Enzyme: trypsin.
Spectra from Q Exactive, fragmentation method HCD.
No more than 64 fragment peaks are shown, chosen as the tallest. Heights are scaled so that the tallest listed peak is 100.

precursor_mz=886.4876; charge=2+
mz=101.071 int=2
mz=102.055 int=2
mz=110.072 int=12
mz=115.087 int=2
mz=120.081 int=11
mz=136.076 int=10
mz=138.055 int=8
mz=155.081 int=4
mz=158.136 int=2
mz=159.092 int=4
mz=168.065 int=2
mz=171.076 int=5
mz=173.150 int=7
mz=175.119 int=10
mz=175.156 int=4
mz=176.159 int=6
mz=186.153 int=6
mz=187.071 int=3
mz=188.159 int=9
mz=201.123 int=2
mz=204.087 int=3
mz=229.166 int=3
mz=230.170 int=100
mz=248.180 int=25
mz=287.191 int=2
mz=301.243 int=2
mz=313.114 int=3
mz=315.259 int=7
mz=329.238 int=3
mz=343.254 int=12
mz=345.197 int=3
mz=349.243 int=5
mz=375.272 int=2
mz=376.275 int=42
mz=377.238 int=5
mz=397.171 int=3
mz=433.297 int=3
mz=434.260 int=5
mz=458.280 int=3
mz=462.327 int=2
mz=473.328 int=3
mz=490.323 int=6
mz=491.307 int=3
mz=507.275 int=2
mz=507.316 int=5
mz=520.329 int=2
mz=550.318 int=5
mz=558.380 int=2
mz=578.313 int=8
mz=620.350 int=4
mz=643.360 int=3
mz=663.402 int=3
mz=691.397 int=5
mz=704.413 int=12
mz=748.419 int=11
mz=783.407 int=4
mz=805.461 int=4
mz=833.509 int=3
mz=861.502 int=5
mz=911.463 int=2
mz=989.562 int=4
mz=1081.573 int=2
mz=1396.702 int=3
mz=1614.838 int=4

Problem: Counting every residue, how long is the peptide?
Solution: The peptide has 12 residues.

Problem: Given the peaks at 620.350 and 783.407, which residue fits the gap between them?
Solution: With a residue mass of 163.063, tyrosine (Y) matches the gap of 163.057.

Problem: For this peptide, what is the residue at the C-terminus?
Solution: K (lysine).

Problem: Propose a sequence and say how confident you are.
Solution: (tmt)-FGGSLGIQYEDK(tmt) - secure, 99%

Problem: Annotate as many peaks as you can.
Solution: imm Q = 101.071, imm E = 102.055, imm F = 120.081, imm Y = 136.076, whole tag = 230.170, a1 = 349.243, y1 = 376.275, b1 = 377.238, b2 = 434.260, y2 = 491.307, a4 = 550.318, b4 = 578.313, y3 = 620.350, a5 = 663.402, b5 = 691.397, b6 = 748.419, y4 = 783.407, a7 = 833.509, b7 = 861.502, y5 = 911.463, b8 = 989.562, y7 = 1081.573, b11 = 1396.702

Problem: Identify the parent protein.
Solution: Complement component C8 alpha chain (C8A, P07357), residues 376 to 387.

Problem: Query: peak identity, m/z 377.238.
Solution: The peak at m/z 377.238 belongs to b1, i.e. the first residue (F), charge 1+.